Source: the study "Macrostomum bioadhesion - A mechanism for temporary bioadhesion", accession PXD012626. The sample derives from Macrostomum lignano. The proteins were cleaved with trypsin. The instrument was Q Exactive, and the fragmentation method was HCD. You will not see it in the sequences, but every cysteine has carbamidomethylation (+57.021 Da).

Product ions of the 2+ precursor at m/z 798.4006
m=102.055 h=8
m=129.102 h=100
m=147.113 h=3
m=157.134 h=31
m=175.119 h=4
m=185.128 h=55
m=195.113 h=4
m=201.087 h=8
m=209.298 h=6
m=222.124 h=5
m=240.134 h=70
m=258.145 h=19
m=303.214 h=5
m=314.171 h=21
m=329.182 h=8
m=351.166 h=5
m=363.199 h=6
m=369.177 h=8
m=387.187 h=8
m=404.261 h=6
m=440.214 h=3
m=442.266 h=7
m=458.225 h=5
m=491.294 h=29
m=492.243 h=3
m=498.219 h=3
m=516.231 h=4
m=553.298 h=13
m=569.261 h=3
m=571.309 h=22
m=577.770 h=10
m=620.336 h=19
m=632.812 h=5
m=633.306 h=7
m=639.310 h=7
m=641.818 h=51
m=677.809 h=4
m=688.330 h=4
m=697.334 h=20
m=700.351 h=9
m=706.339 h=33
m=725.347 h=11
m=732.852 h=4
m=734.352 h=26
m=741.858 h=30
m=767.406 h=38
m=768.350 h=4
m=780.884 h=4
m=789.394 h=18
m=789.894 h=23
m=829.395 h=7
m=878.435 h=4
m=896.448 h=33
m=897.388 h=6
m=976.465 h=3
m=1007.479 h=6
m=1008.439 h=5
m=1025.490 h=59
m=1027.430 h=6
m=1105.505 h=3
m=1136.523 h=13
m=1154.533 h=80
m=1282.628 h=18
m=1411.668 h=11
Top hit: LAEKEEEFESTRK
P(correct): 50%
Other candidates: IAEKEEEFESTRK, 50%
Fragment matches (best match):
147.113,y1
303.214,y2
404.261,y3
491.294,y4
620.336,y5
767.406,y6
896.448,y7
1025.490,y8
1154.533,y9
577.770,y9++
1282.628,y10
641.818,y10++
1411.668,y11
706.339,y11++
741.858,y12++
185.128,b2
314.171,b3
442.266,b4
571.309,b5
700.351,b6
829.395,b7
976.465,b8
1105.505,b9
725.347,b12++
129.102,y1-H2O
878.435,y7-H2O
440.214,y7-NH3++
1007.479,y8-H2O
1136.523,y9-H2O
569.261,y9-NH3++
632.812,y10-H2O++
633.306,y10-NH3++
697.334,y11-H2O++
732.852,y12-H2O++
553.298,b5-H2O
157.134,a2
789.394,p-H2O++
789.894,p-NH3++
201.087,int AE
240.134,int EK-H2O
258.145,int EK
329.182,int AEK
369.177,int EKE-H2O
387.187,int EKE
458.225,int AEKE
516.231,int EKEE
102.055,imm E